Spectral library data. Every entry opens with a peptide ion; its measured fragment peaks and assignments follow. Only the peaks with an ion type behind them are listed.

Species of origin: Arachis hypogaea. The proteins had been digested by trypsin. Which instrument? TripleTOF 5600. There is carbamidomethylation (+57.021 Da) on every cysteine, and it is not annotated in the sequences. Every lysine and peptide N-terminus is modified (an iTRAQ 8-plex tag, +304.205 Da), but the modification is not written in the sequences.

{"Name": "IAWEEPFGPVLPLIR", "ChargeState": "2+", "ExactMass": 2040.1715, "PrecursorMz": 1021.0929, "mz": [175.117, 305.214, 390.300, 418.292, 481.321, 489.331, 498.341, 675.409, 804.468, 864.583, 933.480, 1108.693, 1237.750, 1366.786], "i": [29, 33, 19, 100, 10, 36, 24, 16, 18, 12, 10, 45, 20, 15], "annotation": ["y1", "cleaved tag", "a1", "b1", "y4-17", "b2", "y4", "b3", "b4", "y8", "b5", "y10", "y11", "y12"]}
Est. probability: 0.99

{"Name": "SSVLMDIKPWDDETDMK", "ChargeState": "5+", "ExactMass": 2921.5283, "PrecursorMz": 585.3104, "mz": [104.053, 159.090, 305.213, 392.246, 451.319, 461.258, 479.279, 514.195, 550.347, 560.330, 578.344, 582.366, 691.427, 792.460, 798.446, 937.505], "i": [22, 38, 55, 26, 100, 72, 73, 33, 38, 22, 80, 33, 41, 19, 18, 40], "annotation": ["imm(M)", "imm(W)", "cleaved tag", "b1", "y1", "b2-18", "b2", "int. PWDD", "a3", "b3-18", "b3", "y2", "b4", "int. MDIK", "y4", "b6"]}
Est. probability: 0.99

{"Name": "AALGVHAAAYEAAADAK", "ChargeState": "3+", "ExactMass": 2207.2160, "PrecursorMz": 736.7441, "mz": [110.070, 136.076, 376.241, 451.314, 522.352, 615.341, 617.389, 637.393, 708.415, 716.472, 777.407, 816.431, 850.500, 853.515, 924.553, 995.595, 1066.629, 1358.714], "i": [100, 25, 19, 43, 40, 11, 50, 14, 10, 65, 12, 11, 22, 67, 73, 12, 12, 29], "annotation": ["imm(H)", "imm(Y)", "b1", "y1", "y2", "b10(2+)", "b4", "y3", "y4", "b5", "b14-18(2+)", "y14-17(2+)", "y6", "b6", "b7", "b8", "b9", "b11"]}
Est. probability: 0.99

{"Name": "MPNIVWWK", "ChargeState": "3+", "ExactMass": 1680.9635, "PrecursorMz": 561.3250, "mz": [159.089, 305.211, 408.253, 436.246, 451.314, 637.396, 647.348, 760.428, 823.464], "i": [85, 60, 29, 71, 100, 22, 40, 33, 24], "annotation": ["imm(W)", "cleaved tag", "a1", "b1", "y1", "y2", "b3", "b4", "y3"]}
Est. probability: 0.99